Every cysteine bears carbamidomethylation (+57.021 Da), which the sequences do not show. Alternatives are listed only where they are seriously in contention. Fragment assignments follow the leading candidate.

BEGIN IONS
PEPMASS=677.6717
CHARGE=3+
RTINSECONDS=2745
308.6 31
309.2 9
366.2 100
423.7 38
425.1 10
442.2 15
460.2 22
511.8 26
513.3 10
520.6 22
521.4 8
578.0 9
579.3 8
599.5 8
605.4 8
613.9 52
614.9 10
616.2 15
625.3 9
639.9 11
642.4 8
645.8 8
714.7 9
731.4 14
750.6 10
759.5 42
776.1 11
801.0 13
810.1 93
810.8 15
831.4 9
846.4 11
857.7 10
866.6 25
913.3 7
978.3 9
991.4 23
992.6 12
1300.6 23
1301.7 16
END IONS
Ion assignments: 460.2 is y4, 616.2 is y5 +R, 308.6 is y5^2, 731.4 is y6 +D, 366.2 is y6^2, 846.4 is y7 +N(deam), 423.7 is y7^2, 520.6 is y9^2 +PP, 613.9 is y10^2 +W, 759.5 is y12^2 +YK, 810.1 is y13^2 +T, 866.6 is y14^2 +I, 578.0 is y14^3, 639.9 is y16^3 +GQ, 991.4 is b9, 1300.6 is b12 +PPN(deam), 442.2 is y4-H2O, 599.5 is y5-NH3, 511.8 is y9-H2O^2, 750.6 is y12-H2O^2, 801.0 is y13-H2O^2, 992.6 is b9 iso1, 1301.7 is b12 iso1
Putative peptide: GGGQITYKWPPN(deam)DRPSTR - 0.99
Formula: C89H135N27O28 | Theoretical neutral mass: 2029.9970 Da | Matched intensity: 80% | Cleavages seen: 10 of 17 | Measured neutral mass: 2029.993 Da

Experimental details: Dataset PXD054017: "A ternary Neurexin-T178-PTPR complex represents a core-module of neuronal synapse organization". Organisms in this study: Mus musculus and Rattus norvegicus. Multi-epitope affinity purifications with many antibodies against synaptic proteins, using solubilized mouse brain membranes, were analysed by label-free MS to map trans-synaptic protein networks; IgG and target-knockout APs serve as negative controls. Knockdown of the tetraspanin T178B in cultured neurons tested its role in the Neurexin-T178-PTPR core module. Protein digestion was performed with trypsin. Fragmentation used: CID. Fragment masses are of low resolution, good to about 0.5 m/z.